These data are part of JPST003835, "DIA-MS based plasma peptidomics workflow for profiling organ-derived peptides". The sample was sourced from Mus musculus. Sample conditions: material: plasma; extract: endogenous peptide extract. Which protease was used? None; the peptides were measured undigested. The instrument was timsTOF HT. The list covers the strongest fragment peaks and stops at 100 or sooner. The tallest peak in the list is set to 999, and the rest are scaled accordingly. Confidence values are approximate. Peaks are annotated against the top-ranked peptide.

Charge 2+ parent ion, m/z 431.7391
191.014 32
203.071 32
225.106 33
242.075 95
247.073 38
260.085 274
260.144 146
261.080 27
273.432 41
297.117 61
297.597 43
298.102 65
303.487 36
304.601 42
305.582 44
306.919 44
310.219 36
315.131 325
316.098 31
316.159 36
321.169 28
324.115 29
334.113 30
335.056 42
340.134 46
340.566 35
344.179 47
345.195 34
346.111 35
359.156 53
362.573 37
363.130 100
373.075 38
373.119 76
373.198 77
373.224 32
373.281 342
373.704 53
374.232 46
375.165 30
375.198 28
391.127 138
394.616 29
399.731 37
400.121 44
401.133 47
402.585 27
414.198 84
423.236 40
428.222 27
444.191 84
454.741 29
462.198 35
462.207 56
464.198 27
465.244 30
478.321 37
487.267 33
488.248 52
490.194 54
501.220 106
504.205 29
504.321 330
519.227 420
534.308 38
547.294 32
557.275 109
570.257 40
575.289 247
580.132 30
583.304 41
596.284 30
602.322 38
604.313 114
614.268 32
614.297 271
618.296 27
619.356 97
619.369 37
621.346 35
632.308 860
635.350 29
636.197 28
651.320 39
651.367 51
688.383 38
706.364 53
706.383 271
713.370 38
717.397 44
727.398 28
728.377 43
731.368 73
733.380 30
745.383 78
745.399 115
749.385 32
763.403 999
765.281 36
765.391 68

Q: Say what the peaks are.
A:
373.281 y3
504.321 y4
619.356 y5
706.383 y6
763.403 y7
359.156 b4
490.194 b5
618.296 b6
731.368 b7
602.322 y5-17
688.383 y6-18
745.399 y7-18
373.198 y7-18^2+
713.370 b7-18
462.198 a5
373.224 internal MKL
391.127 internal GSDM

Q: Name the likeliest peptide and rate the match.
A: VGSDMKLL
Certainty: 99%
Close rivals: none close

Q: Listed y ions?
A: y3, y4, y5, y6 and y7.

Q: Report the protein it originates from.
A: Prolow-density lipoprotein receptor-related protein 1 (Lrp1, Q91ZX7), residues 2450 to 2457.

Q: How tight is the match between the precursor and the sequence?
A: +0.8 ppm, based on a calculated m/z of 431.7388.